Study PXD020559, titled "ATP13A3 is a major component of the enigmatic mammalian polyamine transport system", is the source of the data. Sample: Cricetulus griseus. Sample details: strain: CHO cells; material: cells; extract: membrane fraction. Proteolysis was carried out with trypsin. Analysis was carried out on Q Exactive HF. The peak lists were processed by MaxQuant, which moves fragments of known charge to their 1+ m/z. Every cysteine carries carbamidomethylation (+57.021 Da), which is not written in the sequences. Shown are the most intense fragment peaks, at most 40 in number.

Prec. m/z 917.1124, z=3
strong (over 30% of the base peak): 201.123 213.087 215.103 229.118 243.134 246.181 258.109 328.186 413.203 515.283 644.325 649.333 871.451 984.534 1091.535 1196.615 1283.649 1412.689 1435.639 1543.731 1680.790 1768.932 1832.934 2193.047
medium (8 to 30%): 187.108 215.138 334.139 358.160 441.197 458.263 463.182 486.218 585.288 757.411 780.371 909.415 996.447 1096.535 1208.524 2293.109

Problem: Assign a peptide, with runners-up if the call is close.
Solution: VDLETPSLDVHMESPDINIEGPDVK (confidence 99%)

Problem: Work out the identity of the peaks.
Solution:
m/z 246.18: y2
m/z 458.26: y4
m/z 515.28: y5
m/z 644.33: y6
m/z 757.41: y7
m/z 871.45: y8
m/z 984.53: y9
m/z 1196.62: y11
m/z 1283.65: y12
m/z 1412.69: y13
m/z 1543.73: y14
m/z 1680.79: y15
m/z 1096.54: y20²⁺
m/z 2293.11: y21
m/z 215.10: b2
m/z 328.19: b3
m/z 187.11: a2
m/z 201.12: int(SL)
m/z 213.09: int(PD)
m/z 215.14: int(LE-CO)
m/z 229.12: int(DL)
m/z 243.13: int(LE)
m/z 358.16: int(DLE)
m/z 413.20: int(PSLD)
m/z 649.33: int(PSLDVH)

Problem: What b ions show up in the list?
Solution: b2 and b3.

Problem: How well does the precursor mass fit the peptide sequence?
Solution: theoretical_mz=917.1127; error=-0.4 ppm.

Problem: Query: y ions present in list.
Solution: y2, y4, y5, y6, y7, y8, y9, y11, y12, y13, y14, y15, y20 and y21.